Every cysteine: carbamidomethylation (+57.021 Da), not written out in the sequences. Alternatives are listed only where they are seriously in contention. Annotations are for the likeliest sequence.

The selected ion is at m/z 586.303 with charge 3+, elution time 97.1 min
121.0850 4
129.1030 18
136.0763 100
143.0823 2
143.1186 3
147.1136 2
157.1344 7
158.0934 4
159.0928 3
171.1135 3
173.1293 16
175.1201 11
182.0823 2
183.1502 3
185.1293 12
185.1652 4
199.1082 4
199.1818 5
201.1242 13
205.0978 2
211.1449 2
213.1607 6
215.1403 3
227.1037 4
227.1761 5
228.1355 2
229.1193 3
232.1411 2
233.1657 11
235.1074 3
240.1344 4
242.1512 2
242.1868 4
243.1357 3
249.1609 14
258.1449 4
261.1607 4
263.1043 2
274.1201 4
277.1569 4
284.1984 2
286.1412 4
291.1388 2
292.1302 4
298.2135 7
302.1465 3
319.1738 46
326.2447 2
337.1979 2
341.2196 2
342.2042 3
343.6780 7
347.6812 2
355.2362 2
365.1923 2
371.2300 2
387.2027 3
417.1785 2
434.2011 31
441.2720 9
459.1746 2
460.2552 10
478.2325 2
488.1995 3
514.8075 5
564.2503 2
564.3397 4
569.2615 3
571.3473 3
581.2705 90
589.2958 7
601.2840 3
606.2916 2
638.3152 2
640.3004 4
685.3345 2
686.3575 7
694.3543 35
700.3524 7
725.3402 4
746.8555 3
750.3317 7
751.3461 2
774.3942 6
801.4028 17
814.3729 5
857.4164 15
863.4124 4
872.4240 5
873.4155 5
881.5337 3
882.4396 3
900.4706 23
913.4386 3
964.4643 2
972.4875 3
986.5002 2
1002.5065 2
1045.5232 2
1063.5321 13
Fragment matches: 136.0763 (imm. Y), 158.0934 (y1-NH3), 173.1293 (a2), 175.1201 (y1), 199.1818 (LL-CO internal), 201.1242 (b2), 227.1761 (LL internal), 232.1411 (y2), 233.1657 (IF-CO internal), 235.1074 (FD-CO internal), 240.1344 (KE-H2O internal), 242.1868 (LK internal), 249.1609 (YI-CO internal), 258.1449 (KE internal), 261.1607 (IF internal), 263.1043 (FD internal), 277.1569 (YI internal), 291.1388 (y5(2+)), 302.1465 (y3-NH3), 319.1738 (y3), 347.6812 (y6(2+)), 371.2300 (LKE internal), 417.1785 (y4-NH3), 434.2011 (y4), 459.1746 (EDDV internal), 488.1995 (KEDD internal), 571.3473 (b5), 581.2705 (y5), 694.3543 (y6), 801.4028 (b7), 857.4164 (y7), 900.4706 (b8), 1045.5232 (b9-H2O), 1063.5321 (b9)
Suggested sequence: SLLKEDDVYIFDSGR
P(correct): 99%
Mods: none
Elemental formula: C78H121N19O27
Bonds covered: 10 of 14
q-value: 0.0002
From protein: Gelsolin-like domain-containing protein (NEMVEDRAFT_v1g243391, A7S7K4)
Species: Nematostella vectensis
Precursor neutral mass: 1755.887 Da
Residues whose order the peaks leave open: S1-L2, L3-E5

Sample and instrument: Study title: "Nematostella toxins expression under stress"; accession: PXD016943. The biological source of the sample is Nematostella vectensis. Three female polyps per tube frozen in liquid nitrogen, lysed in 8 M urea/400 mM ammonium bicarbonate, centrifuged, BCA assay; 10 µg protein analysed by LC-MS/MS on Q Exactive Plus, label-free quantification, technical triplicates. The proteins were cleaved with trypsin. Peptide fragmentation: HCD.